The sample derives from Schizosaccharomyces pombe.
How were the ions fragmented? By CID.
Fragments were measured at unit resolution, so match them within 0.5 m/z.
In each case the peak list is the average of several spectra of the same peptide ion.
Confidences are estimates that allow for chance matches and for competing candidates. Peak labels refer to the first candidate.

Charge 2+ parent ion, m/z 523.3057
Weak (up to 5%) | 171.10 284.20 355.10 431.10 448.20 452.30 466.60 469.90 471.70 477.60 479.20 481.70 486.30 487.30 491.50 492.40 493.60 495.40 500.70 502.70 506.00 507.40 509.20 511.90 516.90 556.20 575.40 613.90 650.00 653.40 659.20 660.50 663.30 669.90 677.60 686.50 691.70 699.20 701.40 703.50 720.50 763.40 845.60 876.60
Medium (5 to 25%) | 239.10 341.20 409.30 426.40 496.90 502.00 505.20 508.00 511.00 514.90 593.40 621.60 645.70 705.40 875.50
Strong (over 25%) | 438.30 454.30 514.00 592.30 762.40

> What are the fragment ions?
b2 = 171.10; b3 = 284.20; b4 = 341.20; a5 = 426.40; y8^2 = 438.30; b5 = 454.30; y4 = 495.40; precursor-H2O^2 = 514.00; y5 = 592.30; y5+i = 593.40; y6 = 705.40; y7 = 762.40; y7+i = 763.40; y8 = 875.50; y8+i = 876.60

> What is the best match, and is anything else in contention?
1. VALGLPSNFK [0.99]

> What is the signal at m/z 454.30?
That peak, m/z 454.30, is b5: the first 5 residues (VALGL), charge 1+.

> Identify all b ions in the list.
b2, b3, b4 and b5.